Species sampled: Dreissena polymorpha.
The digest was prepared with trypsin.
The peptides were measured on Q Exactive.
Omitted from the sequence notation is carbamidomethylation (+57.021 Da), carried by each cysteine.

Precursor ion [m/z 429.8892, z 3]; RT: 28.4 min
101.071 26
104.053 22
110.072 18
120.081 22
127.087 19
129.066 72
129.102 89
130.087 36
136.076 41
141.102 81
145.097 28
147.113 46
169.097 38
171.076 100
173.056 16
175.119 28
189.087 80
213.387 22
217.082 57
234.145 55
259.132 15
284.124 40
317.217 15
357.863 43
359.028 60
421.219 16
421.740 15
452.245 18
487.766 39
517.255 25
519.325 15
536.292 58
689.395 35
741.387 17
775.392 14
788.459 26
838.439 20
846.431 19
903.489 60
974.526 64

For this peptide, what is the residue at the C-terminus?
K (lysine).

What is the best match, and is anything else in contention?
TDPADVARVESK (99%)

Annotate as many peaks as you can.
147.113: y1
234.145: y2
689.395: y6
788.459: y7
903.489: y8
452.245: y8^2
974.526: y9
487.766: y9^2
536.292: y10^2
357.863: y10^3
217.082: b2
129.102: y1-18
130.087: y1-17
189.087: a2
284.124: internal DPA